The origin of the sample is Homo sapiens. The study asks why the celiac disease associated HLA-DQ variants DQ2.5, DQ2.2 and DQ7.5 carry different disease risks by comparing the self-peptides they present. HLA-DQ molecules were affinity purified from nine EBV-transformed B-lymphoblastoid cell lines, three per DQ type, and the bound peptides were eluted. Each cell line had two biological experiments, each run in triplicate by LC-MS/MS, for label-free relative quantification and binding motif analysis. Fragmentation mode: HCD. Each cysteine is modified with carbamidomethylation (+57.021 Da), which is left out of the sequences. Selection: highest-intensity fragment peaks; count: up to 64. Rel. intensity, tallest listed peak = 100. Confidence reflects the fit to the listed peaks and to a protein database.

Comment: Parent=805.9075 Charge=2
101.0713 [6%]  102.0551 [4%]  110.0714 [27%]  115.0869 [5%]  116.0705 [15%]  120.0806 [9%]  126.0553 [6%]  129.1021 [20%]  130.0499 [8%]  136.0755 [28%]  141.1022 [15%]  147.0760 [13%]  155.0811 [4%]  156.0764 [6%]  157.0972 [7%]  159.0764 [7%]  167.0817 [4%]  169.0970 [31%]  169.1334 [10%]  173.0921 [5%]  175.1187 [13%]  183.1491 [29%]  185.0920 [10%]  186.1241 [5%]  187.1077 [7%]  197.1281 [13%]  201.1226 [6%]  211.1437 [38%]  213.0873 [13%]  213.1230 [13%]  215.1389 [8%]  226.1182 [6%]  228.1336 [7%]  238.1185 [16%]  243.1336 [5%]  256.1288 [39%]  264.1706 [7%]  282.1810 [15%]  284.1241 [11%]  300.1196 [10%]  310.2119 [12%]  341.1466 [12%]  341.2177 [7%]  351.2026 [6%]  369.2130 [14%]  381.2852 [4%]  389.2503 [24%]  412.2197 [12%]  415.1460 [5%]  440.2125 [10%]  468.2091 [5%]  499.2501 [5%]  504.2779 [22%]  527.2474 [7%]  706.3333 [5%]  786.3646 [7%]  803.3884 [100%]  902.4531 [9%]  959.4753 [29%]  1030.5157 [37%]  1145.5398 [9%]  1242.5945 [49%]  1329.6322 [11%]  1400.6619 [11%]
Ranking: {"LPASPDAGVPSDDTLR": 0.99}
Modified residues: none
Source protein: Pecanex-like protein 3 (PCNX3, Q9H6A9)
Organism: Homo sapiens
Neutral mass: 1609.800 Da
Identified fragments:
129.1021: internal GV-CO
141.1022: internal PA-CO
157.0972: internal GV
159.0764: internal AS
167.0817: internal SP-H2O
169.0970: internal PA
169.1334: internal VP-CO
175.1187: y1
183.1491: a2
185.0920: internal SP
197.1281: internal VP
211.1437: b2
213.0873: internal PD
215.1389: internal TL
228.1336: internal AGV
238.1185: internal PAS-H2O
256.1288: internal PAS
264.1706: b3-H2O
282.1810: b3
284.1241: internal PDA
300.1196: internal SPD
341.1466: internal PDAG
341.2177: a4
351.2026: b4-H2O
369.2130: b4
389.2503: y3
415.1460: internal PSDD
440.2125: internal PDAGV
468.2091: internal PASPD
504.2779: y4
706.3333: y6
786.3646: y7-NH3
803.3884: y7
902.4531: y8
959.4753: y9
1030.5157: y10
1145.5398: y11
1242.5945: y12
1329.6322: y13
1400.6619: y14